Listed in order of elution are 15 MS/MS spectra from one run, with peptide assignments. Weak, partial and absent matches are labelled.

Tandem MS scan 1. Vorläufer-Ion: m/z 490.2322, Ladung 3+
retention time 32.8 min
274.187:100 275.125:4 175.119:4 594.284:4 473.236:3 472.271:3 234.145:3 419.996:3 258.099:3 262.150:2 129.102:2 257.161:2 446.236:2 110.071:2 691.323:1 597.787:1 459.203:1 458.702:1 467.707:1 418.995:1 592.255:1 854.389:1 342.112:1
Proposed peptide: HHPDKYVDQDSK [90%]
Molecular formula: C63H93N19O22
Marked peaks: y2 234.145; y5 592.255; y6 691.323; y7 854.389; y10²⁺ 597.787; b2 275.125; y1-H2O 129.102; H immonium 110.071

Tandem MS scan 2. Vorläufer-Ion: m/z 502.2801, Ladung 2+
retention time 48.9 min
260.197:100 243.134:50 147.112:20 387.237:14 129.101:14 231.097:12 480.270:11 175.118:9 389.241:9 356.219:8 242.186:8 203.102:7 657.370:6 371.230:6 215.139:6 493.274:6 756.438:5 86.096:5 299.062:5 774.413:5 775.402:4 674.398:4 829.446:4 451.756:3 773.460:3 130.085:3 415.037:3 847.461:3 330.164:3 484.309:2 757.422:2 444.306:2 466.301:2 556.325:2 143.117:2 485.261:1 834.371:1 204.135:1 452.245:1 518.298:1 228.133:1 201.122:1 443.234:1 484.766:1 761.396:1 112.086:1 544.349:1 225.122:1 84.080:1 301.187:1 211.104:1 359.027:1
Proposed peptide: TEVTELRR [95%]
Molecular formula: C41H74N14O15
Marked peaks: y1 175.118; y3 444.306; y5 674.398; y6 773.460; y6²⁺ 387.237; y7²⁺ 451.756; b2 231.097; b3 330.164; b7 829.446; y4-NH3 556.325; y5-NH3 657.370; y6-NH3 756.438; y7-NH3²⁺ 443.234; a2 203.102; precursor-H2O²⁺ 493.274; L/I immonium 86.096; R-NH3 immonium 112.086

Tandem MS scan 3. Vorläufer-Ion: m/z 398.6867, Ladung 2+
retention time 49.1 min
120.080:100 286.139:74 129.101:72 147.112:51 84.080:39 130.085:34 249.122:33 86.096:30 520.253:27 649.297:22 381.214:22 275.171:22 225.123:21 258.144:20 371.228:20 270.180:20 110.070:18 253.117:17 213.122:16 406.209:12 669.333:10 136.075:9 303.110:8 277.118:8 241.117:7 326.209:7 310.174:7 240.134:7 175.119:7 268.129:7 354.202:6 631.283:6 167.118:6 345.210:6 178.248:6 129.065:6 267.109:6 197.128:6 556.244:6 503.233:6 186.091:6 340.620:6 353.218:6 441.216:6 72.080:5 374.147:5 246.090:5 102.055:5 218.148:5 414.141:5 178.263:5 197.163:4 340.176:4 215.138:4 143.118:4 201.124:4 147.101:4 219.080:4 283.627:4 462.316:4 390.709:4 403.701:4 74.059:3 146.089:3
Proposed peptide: FENMGAK [99%]
Molecular formula: C34H53N9O11S
Marked peaks: y1 147.112; y2 218.148; y3 275.171; y4 406.209; y5 520.253; y6 649.297; b2 277.118; y1-H2O 129.101; y1-NH3 130.085; y2-NH3 201.124; y3-NH3 258.144; y5-NH3 503.233; y6-H2O 631.283; a2 249.122; internal-NMG 303.110; internal-NMGA 374.147; K-NH3 immonium 84.080; E immonium 102.055; F immonium 120.080

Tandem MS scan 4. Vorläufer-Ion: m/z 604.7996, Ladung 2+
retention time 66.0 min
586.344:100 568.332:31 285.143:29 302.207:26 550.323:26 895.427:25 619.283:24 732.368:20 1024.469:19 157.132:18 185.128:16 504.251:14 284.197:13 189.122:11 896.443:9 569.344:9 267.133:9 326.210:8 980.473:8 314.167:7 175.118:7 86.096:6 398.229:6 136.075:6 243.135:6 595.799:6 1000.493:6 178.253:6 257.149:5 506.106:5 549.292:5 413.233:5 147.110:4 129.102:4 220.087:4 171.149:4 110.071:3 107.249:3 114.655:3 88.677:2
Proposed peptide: ALEYIDSNQR [99%]
Molecular formula: C51H81N15O19
Marked peaks: y1 175.118; y4 504.251; y5 619.283; y6 732.368; y7 895.427; y8 1024.469; b2 185.128; b3 314.167; a2 157.132; precursor-H2O²⁺ 595.799; L/I immonium 86.096; Y immonium 136.075

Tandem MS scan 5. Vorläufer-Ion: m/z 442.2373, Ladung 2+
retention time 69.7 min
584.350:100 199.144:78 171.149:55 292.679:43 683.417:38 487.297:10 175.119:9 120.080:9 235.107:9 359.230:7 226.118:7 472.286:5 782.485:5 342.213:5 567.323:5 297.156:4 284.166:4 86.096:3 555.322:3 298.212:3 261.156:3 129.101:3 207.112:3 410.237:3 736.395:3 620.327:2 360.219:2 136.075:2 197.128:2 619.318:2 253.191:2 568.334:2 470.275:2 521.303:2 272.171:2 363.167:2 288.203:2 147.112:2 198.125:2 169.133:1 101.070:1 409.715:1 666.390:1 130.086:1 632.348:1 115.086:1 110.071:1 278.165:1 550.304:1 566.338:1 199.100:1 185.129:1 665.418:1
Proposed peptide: FSQFLNK [90%]
Molecular formula: C42H62N10O11
Marked peaks: y1 147.112; y2 261.156; y4 521.303; y6 736.395; b2 235.107; b3 363.167; y1-H2O 129.101; y1-NH3 130.086; y5-NH3 632.348; a2 207.112; L/I immonium 86.096; Q immonium 101.070; F immonium 120.080

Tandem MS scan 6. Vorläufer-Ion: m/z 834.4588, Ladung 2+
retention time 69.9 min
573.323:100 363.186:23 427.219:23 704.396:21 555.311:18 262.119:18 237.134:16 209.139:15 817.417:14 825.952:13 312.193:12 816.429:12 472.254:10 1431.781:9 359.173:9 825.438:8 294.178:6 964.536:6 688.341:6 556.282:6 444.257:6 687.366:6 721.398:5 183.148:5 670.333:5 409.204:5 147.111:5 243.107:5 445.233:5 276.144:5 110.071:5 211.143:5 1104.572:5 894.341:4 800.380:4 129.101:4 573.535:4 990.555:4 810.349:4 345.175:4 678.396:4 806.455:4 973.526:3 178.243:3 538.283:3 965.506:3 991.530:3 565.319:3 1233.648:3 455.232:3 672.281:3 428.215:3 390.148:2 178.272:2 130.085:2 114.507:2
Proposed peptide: HVTVQIQSAPPSYIK [90%]
Molecular formula: C76H122N20O22
Marked peaks: y1 147.111; y6 704.396; y13 1431.781; b2 237.134; b5 565.319; b6 678.396; b7 806.455; b9 964.536; y1-H2O 129.101; y1-NH3 130.085; y6-NH3 687.366; a2 209.139; precursor-H2O²⁺ 825.438; precursor-NH3²⁺ 825.952; H immonium 110.071

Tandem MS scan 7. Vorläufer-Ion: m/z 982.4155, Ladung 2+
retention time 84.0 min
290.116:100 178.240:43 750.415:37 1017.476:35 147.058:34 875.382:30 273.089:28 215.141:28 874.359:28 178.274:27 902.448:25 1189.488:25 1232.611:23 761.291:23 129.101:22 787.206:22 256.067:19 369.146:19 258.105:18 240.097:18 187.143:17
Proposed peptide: TDGKDEDLWEEQEVC[+71.0371]P [60%] or none of these [40%]
Marked peaks: y2 290.116; b7 761.291; b10 1189.488

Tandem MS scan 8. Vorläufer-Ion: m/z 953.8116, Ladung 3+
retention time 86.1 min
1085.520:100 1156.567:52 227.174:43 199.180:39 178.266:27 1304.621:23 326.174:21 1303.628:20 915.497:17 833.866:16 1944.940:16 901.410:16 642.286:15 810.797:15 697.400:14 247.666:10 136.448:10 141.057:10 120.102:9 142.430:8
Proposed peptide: IILNSSC[+71.0371]LPVESTQFAPSDSNSHTLK [60%] or none of these [40%]
Marked peaks: y10 1085.520; y11 1156.567; y12 1303.628; y18 1944.940; b2 227.174; b8 915.497; a2 199.180; internal-PVE 326.174; y12 13C 1304.621

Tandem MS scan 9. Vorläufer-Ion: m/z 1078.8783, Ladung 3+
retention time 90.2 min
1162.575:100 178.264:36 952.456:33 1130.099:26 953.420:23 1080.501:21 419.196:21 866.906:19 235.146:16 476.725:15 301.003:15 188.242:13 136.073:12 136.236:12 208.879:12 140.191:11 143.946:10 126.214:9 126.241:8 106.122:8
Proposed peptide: YVDQLNEDPHTHGIIVQLPLPAHLDEDR [60%] or none of these [40%]
Marked peaks: y3 419.196; y8 952.456; y8²⁺ 476.725; y10 1162.575; b15²⁺ 866.906; a2 235.146; Y immonium 136.073

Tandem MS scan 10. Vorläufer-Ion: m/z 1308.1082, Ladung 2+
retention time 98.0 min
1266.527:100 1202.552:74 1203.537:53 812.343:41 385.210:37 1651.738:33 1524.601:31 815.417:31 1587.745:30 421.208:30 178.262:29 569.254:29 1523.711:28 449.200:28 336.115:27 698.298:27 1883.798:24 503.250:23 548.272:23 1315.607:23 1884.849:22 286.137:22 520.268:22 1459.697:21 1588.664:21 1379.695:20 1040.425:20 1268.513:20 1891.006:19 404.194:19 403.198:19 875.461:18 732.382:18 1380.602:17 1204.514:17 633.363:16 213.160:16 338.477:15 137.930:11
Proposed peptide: YDGIVLATMGAGSLPEEVNETC[+71.0371]M[+15.9949]K [90%]
Marked peaks: y5 698.298; y6 812.343; y8 1040.425; y10 1266.527; y15 1651.738; y17 1883.798; b3 336.115; b4 449.200; b5 548.272; b7 732.382; y3-CH4SO 404.194; y11-CH4SO 1315.607; b8-H2O 815.417; a4 421.208; internal-DGI 286.137; internal-PEEVN 569.254

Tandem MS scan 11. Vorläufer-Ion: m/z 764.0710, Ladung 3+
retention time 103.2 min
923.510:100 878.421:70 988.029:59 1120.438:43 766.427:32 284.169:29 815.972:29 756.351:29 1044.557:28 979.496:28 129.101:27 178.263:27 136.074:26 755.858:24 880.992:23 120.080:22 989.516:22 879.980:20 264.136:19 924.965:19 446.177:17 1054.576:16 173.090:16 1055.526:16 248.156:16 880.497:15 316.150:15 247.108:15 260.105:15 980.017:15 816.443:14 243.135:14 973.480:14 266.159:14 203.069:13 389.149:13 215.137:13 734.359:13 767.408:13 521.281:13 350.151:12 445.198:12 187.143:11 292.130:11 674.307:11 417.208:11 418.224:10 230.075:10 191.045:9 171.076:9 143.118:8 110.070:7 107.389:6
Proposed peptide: SDLESQVESLREELIC[+71.0371]LKK [90%]
Marked peaks: y12²⁺ 766.427; y13²⁺ 815.972; y14²⁺ 879.980; y15²⁺ 923.510; y16²⁺ 988.029; y17²⁺ 1044.557; b2 203.069; b3 316.150; b4 445.198; y1-H2O 129.101

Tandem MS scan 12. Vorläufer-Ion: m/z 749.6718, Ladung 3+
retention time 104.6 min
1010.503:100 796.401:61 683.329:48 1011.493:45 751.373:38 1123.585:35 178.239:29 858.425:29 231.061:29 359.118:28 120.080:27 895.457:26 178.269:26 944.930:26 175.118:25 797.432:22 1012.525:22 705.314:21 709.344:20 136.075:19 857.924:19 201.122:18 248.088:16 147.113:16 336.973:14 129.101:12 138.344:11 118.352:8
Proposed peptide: DDQC[+71.0371]TIDDFIDVINEQHR [90%]
Marked peaks: y1 175.118; y5 683.329; y6 796.401; y7 895.457; y8 1010.503; y9 1123.585; y14²⁺ 857.924; y15²⁺ 944.930; b2 231.061; b3 359.118; F immonium 120.080; y14²⁺ 13C 858.425

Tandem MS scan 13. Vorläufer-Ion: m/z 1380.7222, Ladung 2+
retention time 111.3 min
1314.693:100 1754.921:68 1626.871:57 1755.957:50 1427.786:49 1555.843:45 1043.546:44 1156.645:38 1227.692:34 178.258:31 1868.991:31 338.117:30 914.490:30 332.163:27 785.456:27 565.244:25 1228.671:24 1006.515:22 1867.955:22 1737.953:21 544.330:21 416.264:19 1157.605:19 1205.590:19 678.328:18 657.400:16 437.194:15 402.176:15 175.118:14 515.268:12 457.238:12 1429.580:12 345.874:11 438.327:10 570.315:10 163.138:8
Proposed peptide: YC[+71.0371]VQLSQIQAQISALEEQLQQIR [90%]
Marked peaks: y1 175.118; y3 416.264; y4 544.330; y5 657.400; y6 785.456; y7 914.490; y8 1043.546; y9 1156.645; y10 1227.692; y11 1314.693; y12 1427.786; y13 1555.843; y14 1626.871; y15 1754.921; b2 338.117; b4 565.244; b5 678.328; b8 1006.515; b10 1205.590; internal-QLSQ 457.238; internal-C[+71.0371]VQL 515.268

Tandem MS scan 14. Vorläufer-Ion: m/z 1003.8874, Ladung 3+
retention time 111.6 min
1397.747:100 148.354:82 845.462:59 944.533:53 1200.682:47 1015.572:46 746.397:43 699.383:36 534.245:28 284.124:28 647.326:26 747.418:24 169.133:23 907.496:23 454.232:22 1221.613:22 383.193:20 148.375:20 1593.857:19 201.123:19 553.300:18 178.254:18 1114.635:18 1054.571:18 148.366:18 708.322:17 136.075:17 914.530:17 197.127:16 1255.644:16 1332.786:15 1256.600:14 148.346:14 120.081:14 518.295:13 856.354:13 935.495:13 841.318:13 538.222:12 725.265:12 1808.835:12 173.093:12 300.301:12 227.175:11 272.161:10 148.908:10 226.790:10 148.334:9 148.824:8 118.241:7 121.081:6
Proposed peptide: TAVFVLSTLQQLDPVPGEVAVVVIC[+71.0371]NAR [90%]
Marked peaks: y4 534.245; y5 647.326; y6 746.397; y7 845.462; y8 944.533; y9 1015.572; y10 1114.635; y13 1397.747; y13²⁺ 699.383; y15 1593.857; b2 173.093; b3 272.161; b5 518.295; b9-H2O 914.530; internal-PV-CO 169.133; internal-PV 197.127; internal-LS 201.123; internal-PGE 284.124; internal-VPGE 383.193; internal-QLDP 454.232; internal-PGEVAV 553.300; F immonium 120.081

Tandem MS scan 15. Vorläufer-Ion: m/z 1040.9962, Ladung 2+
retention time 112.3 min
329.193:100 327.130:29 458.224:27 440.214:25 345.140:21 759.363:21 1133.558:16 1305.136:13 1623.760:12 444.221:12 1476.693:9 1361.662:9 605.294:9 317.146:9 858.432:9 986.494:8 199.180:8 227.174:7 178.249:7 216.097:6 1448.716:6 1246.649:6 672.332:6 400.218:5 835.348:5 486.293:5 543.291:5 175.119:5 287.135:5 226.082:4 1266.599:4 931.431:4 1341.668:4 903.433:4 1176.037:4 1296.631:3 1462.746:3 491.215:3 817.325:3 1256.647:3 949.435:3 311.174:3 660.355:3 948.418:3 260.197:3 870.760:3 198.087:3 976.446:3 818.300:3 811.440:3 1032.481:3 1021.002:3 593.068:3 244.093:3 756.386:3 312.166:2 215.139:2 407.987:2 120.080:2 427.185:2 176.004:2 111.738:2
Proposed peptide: (ac)-SNTLFDDIFQVSEVDPGR [99%]
Molecular formula: C91H137N23O33
Marked peaks: y1 175.119; y3 329.193; y4 444.221; y5 543.291; y6 672.332; y7 759.363; y8 858.432; y9 986.494; y10 1133.558; y11 1246.649; y12 1361.662; y13 1476.693; y14 1623.760; b2 244.093; b3 345.140; b4 458.224; b5 605.294; b7 835.348; y3-NH3 312.166; b2-H2O 226.082; b3-H2O 327.130; b4-H2O 440.214; a2 216.097; a3 317.146; precursor-NH3²⁺ 1032.481; internal-TL 215.139; internal-LFDD 491.215; F immonium 120.080

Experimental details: Yeast (Saccharomyces cerevisiae) strains expressing HA-tagged Tom40 or a Tom40-18 variant were compared with a pdr5-deletion strain carrying the empty p426-ADH vector, four replicates each. The design likely probes proteins associated with the mitochondrial outer membrane translocase Tom40. enzyme=trypsin. Fragment ions were generated by HCD.